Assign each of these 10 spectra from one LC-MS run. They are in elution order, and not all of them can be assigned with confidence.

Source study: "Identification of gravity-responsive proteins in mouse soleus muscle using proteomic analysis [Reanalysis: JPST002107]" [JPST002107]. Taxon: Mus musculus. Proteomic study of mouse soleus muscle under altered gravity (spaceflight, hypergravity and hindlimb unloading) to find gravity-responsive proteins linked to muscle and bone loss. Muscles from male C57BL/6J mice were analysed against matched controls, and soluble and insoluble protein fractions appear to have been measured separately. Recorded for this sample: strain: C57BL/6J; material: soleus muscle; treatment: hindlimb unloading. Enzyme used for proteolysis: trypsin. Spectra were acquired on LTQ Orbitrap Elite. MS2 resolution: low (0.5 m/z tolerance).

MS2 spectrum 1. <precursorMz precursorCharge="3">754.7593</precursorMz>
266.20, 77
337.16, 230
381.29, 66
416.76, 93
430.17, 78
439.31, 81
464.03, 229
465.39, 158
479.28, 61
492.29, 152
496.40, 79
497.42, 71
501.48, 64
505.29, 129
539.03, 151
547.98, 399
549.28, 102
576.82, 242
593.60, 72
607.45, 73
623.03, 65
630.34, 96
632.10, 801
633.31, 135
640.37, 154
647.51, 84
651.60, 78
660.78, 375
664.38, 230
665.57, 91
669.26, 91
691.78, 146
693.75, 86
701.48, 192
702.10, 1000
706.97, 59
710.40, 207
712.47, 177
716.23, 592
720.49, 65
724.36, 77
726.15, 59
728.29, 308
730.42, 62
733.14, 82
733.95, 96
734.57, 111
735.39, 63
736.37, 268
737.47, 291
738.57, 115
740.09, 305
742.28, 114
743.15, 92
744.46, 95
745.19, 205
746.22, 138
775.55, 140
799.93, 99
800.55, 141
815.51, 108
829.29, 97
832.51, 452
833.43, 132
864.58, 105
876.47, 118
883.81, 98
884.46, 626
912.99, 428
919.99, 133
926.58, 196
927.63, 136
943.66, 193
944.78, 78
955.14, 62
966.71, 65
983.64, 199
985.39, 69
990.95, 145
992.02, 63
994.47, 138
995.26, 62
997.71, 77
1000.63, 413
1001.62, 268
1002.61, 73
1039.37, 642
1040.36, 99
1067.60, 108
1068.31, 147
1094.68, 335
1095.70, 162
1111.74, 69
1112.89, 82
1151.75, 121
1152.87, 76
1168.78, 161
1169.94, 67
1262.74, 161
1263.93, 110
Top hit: K[Carbamidomethyl]PAAAPAPAPAPAPAPAKPKEEK (60%) or [Carbamidomethyl]-KPAAAPAPAPAPAPAPAKPKEEK (10%)
The fragments leave the site open.
Marked peaks for the first candidate:
266.20: b2-NH3
381.29: b8²⁺
416.76: b9²⁺
464.03: y8²⁺
465.39: b10²⁺
479.28: b5-NH3
496.40: b5
547.98: y10²⁺
549.28: b12²⁺
623.03: y12-H2O²⁺
630.34: y5
632.10: y12²⁺
660.78: y21³⁺
664.38: b7
665.57: b7 M+1
706.97: y14-H2O²⁺
716.23: y14²⁺
799.93: y16²⁺
815.51: b9-NH3
832.51: b9
833.43: b9 M+1
884.46: y18²⁺
926.58: y8
927.63: y8 M+1
955.14: y20²⁺
997.71: y9
1000.63: b11
1001.62: b11 M+1
1039.37: y22²⁺
1094.68: y10
1095.70: y10 M+1
1168.78: b13
1169.94: b13 M+1
1262.74: y12
1263.93: y12 M+1

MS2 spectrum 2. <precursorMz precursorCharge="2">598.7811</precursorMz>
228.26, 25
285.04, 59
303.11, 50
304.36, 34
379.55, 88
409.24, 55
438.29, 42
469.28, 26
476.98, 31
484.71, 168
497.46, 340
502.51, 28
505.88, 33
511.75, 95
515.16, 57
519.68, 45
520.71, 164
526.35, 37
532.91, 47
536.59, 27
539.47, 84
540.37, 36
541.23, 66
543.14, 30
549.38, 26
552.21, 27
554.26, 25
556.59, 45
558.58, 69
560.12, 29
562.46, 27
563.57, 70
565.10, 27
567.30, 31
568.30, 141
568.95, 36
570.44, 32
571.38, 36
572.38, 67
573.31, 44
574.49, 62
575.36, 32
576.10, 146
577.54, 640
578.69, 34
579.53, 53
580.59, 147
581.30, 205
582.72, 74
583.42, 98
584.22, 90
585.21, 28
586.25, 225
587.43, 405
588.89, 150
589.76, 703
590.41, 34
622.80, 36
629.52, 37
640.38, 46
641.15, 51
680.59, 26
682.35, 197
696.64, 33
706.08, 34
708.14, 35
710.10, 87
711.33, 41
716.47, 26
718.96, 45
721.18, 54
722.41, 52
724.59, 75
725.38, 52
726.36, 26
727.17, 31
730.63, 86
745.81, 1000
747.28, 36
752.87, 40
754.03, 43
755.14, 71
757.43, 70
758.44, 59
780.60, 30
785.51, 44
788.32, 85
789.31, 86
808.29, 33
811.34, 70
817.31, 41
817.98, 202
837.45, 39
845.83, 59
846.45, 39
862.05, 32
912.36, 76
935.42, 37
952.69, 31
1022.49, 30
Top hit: [Carbamyl]-LQTESGEFSR (90%)
Marked peaks:
285.04: b2
409.24: y3
515.16: b4
520.71: y9²⁺
589.76: parent-H2O²⁺
682.35: y6
788.32: b7
811.34: y7
912.36: y8
935.42: b8

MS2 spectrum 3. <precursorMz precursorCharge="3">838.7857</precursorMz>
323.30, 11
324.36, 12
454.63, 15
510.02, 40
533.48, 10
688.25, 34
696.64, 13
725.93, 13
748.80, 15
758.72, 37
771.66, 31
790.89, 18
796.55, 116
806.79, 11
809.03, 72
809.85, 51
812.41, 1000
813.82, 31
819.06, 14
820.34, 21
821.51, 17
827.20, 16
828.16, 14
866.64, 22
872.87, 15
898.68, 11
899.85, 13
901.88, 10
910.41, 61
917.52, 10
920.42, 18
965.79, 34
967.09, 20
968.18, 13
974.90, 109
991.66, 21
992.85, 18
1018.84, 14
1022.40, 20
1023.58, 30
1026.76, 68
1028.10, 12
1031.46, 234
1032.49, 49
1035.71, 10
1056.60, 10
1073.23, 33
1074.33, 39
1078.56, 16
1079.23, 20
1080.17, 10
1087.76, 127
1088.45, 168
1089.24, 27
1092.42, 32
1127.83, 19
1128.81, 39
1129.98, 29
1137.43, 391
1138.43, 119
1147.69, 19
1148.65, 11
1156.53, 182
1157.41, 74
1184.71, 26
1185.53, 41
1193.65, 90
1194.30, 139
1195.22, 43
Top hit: unknown

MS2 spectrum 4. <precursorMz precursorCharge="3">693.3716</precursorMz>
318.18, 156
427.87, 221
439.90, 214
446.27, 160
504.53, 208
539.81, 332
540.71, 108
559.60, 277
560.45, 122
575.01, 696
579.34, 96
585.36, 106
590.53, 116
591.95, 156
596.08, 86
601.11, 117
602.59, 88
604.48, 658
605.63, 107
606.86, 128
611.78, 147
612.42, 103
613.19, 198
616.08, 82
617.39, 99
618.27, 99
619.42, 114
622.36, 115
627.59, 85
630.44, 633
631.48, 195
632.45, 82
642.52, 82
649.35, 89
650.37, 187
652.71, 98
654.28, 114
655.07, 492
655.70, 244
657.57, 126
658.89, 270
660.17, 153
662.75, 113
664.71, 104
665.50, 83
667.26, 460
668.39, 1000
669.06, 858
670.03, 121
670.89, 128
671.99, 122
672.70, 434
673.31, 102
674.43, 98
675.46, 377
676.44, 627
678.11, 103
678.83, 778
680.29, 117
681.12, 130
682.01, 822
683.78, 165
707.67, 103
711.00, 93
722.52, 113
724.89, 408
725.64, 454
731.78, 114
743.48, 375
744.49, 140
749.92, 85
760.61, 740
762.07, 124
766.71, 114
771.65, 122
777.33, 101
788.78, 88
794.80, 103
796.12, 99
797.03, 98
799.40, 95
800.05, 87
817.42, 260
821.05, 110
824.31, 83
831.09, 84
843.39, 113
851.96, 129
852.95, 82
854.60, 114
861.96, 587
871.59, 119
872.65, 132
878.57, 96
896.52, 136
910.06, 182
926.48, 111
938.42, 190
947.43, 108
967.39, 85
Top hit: DLQHRLDEAEQLALK[Carbamidomethyl]GGK (30%) or DLQHRLDEAEQIALK[Carbamidomethyl]GGK (30%) or DLQHRLDEAEQLALKGGK[Carbamidomethyl] (10%)
Marked peaks for the first candidate:
446.27: y4
539.81: b9²⁺
575.01: y15³⁺
601.11: y11²⁺
604.48: b10²⁺
630.44: y6
631.48: y6 M+1
650.37: b5
655.07: y17³⁺
668.39: b11²⁺
724.89: b12²⁺
743.48: y7
744.49: y7 M+1
760.61: b13²⁺
861.96: y15²⁺
871.59: y8
878.57: b7

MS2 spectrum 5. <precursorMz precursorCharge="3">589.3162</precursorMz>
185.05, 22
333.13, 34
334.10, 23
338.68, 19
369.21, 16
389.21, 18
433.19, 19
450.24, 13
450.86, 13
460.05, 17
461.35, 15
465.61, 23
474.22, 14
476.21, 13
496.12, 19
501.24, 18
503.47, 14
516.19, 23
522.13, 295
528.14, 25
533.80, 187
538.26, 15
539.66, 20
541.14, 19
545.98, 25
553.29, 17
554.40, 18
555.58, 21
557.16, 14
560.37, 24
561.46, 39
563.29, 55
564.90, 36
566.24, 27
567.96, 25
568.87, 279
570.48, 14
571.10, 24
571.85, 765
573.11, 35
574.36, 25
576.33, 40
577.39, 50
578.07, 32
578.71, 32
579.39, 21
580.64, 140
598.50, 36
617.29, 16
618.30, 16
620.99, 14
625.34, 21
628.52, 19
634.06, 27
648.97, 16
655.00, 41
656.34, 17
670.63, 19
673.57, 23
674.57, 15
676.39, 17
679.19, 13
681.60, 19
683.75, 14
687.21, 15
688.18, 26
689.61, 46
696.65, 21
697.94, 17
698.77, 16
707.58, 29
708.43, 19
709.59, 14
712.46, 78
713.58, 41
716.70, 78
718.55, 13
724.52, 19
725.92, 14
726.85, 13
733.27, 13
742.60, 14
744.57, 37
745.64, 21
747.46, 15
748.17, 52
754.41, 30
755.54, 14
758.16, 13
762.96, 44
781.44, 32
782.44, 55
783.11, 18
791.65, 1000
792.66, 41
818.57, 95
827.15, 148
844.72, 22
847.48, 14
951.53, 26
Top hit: LASADIETYLLEK[Carbamidomethyl]SR (45%) or LASADIETYLLE[Carbamidomethyl]KSR (30%)
The fragments leave the site open.
Marked peaks for the first candidate:
185.05: b2
522.13: y13-H2O³⁺
533.80: y8²⁺
576.33: y4
598.50: y9²⁺
655.00: y10²⁺
712.46: y11²⁺
791.65: y13²⁺
827.15: y14²⁺

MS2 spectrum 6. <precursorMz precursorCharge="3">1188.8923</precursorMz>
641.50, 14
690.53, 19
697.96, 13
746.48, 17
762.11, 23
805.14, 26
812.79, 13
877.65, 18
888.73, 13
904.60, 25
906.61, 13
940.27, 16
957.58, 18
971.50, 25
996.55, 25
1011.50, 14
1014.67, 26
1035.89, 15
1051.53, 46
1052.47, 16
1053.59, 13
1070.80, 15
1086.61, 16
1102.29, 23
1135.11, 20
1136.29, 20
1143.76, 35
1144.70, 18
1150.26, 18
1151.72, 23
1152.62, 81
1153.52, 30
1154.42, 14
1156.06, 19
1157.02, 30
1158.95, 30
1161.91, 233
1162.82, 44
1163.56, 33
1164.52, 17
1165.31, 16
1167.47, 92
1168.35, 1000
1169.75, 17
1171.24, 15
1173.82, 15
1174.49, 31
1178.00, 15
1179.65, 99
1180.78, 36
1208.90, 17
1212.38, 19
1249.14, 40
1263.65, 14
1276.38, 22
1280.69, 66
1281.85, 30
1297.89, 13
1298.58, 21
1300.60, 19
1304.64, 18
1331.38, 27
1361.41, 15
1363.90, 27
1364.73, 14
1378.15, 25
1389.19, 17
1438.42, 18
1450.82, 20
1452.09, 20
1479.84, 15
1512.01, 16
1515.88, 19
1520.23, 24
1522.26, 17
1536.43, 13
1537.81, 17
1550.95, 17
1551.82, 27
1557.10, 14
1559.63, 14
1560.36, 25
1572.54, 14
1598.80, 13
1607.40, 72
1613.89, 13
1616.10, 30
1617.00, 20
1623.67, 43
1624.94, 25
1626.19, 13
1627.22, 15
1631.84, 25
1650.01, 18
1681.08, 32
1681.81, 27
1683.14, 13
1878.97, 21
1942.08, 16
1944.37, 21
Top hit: FRC[Carbamidomethyl]PETLFQPSFIGM[Oxidation]ESAGIH[Carbamidomethyl]ETTYNSIMK (30%) or FRC[Carbamidomethyl]PETLFQPSFIGM[Oxidation]ESAGIHETTYNSIM[Carbamidomethyl]K (20%) or FRC[Carbamidomethyl]PETLFQPSFIGM[Oxidation]ESAGIHE[Carbamidomethyl]TTYNSIMK (15%)
The fragments leave the site open.
Marked peaks for the first candidate:
805.14: y14²⁺
904.60: b7
971.50: y17²⁺
1051.53: b8
1052.47: b8 M+1
1161.91: b9-H2O
1162.82: b9-H2O M+1
1179.65: b9
1180.78: b9 M+1
1280.69: y10
1281.85: y10 M+1
1331.38: y23²⁺
1363.90: b11
1364.73: b11 M+1
1450.82: y12
1681.08: b14

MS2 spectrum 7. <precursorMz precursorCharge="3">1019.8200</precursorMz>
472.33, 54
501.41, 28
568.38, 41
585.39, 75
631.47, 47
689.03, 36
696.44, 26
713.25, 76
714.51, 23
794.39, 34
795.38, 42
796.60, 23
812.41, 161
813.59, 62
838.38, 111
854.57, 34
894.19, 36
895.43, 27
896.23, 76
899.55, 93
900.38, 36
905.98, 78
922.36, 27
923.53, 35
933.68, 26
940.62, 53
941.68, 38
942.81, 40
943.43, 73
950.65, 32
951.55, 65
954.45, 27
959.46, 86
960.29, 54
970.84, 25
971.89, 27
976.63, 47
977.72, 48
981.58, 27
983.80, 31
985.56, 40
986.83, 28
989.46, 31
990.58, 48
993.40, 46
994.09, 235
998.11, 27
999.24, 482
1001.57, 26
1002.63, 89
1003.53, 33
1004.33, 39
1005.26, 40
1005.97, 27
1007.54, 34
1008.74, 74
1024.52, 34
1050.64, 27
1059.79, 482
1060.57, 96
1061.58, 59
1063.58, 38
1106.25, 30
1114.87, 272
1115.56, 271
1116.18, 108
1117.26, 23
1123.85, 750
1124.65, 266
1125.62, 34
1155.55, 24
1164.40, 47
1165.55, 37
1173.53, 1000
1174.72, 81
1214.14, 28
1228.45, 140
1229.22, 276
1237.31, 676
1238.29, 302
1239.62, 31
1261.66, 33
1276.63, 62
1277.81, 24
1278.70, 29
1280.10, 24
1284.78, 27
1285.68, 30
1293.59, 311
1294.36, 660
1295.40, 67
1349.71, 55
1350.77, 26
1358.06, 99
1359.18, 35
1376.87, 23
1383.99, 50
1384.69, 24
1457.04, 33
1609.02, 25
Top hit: N[Deamidated]DLQLQVQAEQDNLADAEERC[Carbamidomethyl]DQLIK (70%) or NDLQ[Deamidated]LQVQAEQDNLADAEERC[Carbamidomethyl]DQLIK (30%)
The fragments leave the site open.
Marked peaks for the first candidate:
472.33: b4
501.41: y4
585.39: b5
713.25: b6
794.39: b7-H2O
812.41: b7
813.59: b7 M+1
838.38: y14²⁺
959.46: y16²⁺
999.24: b18²⁺
1059.79: y18²⁺
1114.87: y19-H2O²⁺ or y19-NH3²⁺
1123.85: y19²⁺
1173.53: y20²⁺
1228.45: y21-H2O²⁺ or y21-NH3²⁺
1237.31: y21²⁺
1261.66: y10
1293.59: y22²⁺
1358.06: y23²⁺

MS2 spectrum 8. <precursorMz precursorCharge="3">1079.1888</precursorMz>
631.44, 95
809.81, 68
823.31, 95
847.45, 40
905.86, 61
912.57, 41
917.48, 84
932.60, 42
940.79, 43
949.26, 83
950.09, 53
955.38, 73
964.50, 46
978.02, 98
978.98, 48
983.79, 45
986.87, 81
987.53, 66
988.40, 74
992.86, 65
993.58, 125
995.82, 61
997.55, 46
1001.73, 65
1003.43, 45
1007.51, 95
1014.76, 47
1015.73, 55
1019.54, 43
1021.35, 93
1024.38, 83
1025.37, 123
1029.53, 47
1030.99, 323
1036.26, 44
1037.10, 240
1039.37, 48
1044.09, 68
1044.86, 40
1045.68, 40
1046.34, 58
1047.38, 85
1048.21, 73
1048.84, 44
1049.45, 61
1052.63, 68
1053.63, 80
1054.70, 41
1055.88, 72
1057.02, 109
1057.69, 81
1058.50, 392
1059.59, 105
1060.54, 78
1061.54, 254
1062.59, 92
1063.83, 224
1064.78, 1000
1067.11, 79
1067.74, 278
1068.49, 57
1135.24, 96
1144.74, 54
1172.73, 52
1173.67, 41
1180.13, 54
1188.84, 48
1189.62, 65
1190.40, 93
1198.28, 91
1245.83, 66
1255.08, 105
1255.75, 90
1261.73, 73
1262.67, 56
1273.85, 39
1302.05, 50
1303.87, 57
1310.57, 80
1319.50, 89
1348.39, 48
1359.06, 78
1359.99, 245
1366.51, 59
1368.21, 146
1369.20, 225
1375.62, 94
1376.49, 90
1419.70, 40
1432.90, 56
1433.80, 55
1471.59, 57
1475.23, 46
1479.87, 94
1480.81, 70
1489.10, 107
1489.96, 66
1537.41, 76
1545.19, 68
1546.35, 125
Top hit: EKNDLQLQVQAEAEGLADAEERC[Carbamidomethyl]DQLIK + a sodium ion in place of a proton (+21.982 Da) (site open) (90%)
Marked peaks:
631.44: y10²⁺
917.48: y24³⁺
932.60: y7
993.58: y26³⁺
1061.54: y8
1062.59: y8 M+1
1068.49: b9
1190.40: y9
1198.28: y21²⁺
1255.08: y22²⁺
1261.73: y10
1262.67: y10 M+1
1368.21: b24²⁺
1375.62: y24²⁺
1479.87: b26-H2O²⁺

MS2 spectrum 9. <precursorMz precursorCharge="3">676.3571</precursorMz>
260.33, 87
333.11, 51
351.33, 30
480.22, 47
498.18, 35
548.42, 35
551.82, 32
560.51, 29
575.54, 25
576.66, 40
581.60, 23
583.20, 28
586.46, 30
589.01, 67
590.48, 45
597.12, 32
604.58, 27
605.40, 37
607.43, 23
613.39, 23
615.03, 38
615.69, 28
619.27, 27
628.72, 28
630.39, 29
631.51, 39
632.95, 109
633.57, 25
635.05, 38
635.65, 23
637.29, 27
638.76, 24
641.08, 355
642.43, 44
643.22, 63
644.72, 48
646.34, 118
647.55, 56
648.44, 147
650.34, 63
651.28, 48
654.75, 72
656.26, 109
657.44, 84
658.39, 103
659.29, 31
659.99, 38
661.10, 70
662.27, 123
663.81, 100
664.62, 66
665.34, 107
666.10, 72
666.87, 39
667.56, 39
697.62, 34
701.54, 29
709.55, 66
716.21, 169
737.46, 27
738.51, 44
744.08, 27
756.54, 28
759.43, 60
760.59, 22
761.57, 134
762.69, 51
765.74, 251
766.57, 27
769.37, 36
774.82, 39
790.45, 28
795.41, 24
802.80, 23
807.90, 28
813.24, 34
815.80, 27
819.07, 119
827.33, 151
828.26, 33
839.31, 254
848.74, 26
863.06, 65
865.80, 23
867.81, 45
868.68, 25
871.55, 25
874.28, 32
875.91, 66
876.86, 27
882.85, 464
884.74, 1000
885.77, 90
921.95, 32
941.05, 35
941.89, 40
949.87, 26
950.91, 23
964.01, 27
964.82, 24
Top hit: [Carbamyl]-GYSFVTTAEREIVRDIK (85%)
Marked peaks:
260.33: y2
498.18: b4
630.39: y5
665.34: y11²⁺
716.21: y12²⁺
765.74: y13²⁺
827.33: b14²⁺
839.31: y14²⁺
882.85: y15²⁺
884.74: b15²⁺

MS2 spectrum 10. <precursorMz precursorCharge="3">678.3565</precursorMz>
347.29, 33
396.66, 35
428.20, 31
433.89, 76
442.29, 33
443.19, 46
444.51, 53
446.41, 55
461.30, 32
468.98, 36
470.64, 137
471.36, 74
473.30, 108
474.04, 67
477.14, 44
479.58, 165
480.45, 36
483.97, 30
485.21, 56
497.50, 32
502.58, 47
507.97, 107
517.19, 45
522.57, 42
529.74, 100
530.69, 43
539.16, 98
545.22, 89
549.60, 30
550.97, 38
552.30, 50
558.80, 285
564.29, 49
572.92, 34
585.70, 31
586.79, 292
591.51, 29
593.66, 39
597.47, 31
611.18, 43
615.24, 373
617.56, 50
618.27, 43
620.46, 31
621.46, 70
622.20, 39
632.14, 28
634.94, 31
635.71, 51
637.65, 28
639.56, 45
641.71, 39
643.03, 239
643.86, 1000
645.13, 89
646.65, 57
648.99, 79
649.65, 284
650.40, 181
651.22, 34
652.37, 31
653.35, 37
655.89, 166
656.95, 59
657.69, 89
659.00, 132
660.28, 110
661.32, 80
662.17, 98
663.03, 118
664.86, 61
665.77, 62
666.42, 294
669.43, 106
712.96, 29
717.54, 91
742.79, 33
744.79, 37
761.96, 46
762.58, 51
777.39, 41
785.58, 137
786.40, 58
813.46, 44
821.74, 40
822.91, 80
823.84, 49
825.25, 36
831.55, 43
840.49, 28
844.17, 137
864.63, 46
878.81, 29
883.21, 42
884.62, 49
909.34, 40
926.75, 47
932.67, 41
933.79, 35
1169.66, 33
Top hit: [Carbamidomethyl]-SGELAVQALDQFATVVEAK (30%)
Marked peaks:
347.29: y3
545.22: y5
659.00: b12²⁺
717.54: y7
785.58: b15-H2O²⁺
813.46: b8
844.17: b16²⁺
1169.66: b11